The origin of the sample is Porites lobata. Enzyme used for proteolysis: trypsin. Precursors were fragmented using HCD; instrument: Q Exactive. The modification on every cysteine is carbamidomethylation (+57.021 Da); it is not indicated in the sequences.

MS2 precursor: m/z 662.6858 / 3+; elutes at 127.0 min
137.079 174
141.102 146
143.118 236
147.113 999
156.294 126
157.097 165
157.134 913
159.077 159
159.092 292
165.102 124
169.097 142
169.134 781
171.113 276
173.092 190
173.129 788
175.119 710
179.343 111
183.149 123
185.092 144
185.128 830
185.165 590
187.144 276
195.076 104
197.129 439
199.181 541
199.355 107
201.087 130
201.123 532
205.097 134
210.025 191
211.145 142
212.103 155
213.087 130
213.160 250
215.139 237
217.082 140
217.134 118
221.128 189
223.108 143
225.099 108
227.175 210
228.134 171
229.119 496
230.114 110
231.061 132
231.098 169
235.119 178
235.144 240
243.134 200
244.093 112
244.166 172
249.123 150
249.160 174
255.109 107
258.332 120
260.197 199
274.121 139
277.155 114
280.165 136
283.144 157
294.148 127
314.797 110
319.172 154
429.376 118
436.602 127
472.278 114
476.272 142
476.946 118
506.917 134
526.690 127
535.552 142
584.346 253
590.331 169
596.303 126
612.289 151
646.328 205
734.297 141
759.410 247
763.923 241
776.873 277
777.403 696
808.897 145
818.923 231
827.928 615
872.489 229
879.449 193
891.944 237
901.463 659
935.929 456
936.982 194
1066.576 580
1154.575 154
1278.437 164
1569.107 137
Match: IAFTGSTEIGHLIQQASGR
Reliability: 0.99
Elemental formula: C86H140N26O28; Theoretical neutral mass: 1985.0330 Da; Precursor mass error: +1.3 ppm; Protein's organism: Porites lobata; Residues the ladder does not order: G5-E8, G10-H11, Q14-A16, S17-G18
Peak labels: {"y1": 175.119, "y3": 319.172, "y6": 646.328, "y7": 759.410, "y8": 872.489, "y10": 1066.576, "y11^2+": 590.331, "y15^2+": 777.403, "y16^2+": 827.928, "y17^2+": 901.463, "y18^2+": 936.982, "b2": 185.128, "y16-H2O^2+": 818.923, "a2": 157.134}